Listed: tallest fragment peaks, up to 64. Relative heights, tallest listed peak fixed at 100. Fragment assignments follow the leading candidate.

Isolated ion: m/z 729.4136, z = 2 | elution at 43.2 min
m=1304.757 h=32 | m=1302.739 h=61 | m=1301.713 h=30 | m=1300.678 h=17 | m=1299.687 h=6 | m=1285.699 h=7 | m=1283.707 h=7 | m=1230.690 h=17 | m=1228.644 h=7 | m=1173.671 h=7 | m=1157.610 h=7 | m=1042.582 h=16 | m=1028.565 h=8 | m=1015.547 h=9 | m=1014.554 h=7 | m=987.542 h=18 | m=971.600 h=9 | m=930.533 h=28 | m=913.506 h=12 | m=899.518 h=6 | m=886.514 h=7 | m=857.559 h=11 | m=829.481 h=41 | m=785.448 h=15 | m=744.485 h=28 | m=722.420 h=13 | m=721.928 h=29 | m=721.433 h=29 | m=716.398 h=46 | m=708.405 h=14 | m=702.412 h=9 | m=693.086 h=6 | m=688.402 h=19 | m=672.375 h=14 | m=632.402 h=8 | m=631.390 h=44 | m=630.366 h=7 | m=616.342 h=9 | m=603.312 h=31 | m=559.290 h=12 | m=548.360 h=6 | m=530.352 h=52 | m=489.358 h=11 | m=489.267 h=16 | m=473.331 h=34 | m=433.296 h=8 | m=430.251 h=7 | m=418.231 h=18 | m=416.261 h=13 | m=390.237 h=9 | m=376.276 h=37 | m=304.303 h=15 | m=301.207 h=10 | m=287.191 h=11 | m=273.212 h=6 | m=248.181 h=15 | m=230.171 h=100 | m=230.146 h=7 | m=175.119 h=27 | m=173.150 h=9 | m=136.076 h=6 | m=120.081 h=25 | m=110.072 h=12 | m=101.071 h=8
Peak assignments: 175.119 -> y1+; 416.261 -> y3+; 899.518 -> y7+; 1028.565 -> y8+; 1157.610 -> y9+; 301.207 -> b1+; 430.251 -> b2+; 559.290 -> b3+; 672.375 -> b4+; 785.448 -> b5+; 913.506 -> b6+; 1042.582 -> b7+; 1283.707 -> b9+; 273.212 -> a1+; 101.071 -> imm Q; 230.171 -> tag ion
Peptide candidates: {"[TMT6plex]-AEELIQEIQR": 0.90}
Modifications: a TMT 6/10/11-plex tag on the N-terminus | Calculated monoisotopic mass: 1456.8088 Da | Precursor error: +2.6 ppm | Matched intensity: 23% | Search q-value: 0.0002 | Observed mass: 1456.813 Da | Order not shown by the fragments: I8-Q9

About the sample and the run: Source species: Rattus norvegicus. Experimental condition: material: adenohypophysis; multiplexed conditions: negative control and GnRH (gonadorelin) treated. Digestion of the proteins employed trypsin. The mass spectrometer used was Q Exactive HF, with HCD as the fragmentation method.